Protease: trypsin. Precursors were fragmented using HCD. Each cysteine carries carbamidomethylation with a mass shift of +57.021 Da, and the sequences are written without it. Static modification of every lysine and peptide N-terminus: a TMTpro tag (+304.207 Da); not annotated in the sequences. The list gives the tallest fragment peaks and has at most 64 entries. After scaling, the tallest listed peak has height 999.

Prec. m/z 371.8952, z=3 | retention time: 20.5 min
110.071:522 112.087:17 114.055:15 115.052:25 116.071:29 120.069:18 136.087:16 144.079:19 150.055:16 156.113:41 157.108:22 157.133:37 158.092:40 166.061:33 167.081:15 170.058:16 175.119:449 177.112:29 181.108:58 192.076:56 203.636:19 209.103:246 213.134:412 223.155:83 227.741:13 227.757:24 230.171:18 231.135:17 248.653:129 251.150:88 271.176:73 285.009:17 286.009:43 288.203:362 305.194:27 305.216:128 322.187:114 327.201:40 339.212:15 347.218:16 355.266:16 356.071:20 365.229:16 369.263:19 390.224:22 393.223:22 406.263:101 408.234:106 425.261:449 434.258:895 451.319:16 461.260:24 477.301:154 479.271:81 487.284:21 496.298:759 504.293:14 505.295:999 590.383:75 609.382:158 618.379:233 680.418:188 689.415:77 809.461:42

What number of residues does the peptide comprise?
Residue count: 7.

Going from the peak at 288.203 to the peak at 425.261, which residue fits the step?
Observed difference: 137.058. Matching residue: histidine (H). Residue mass: 137.059.

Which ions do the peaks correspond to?
y1 175.119, y2 288.203, y3 425.261, y3(2+) 213.134, y4 496.298, y4(2+) 248.653, y5 609.382, y5(2+) 305.194, y6 680.418, b1 434.258, b2 505.295, b3 618.379, b4 689.415, y1-H2O 157.108, y1-NH3 158.092, y2-NH3 271.176, y3-NH3 408.234, y4-NH3 479.271, b2-H2O 487.284, a1 406.263, a2 477.301, a3 590.383, int AH-CO 181.108, int AH 209.103, int HL-CO 223.155, int HL 251.150, int LAH 322.187, int ALAH 393.223, imm H 110.071, imm R-NH3 112.087, intact tag 305.216

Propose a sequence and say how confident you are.
* EALAHLR: high, 99%

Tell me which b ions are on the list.
b1, b2, b3 and b4.

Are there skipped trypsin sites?
None were missed.

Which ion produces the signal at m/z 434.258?
At m/z 434.258 the ion is b1, which denotes the first residue (E), charge 1+.

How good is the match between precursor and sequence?
Calc. m/z 371.8948, error +1.0 ppm.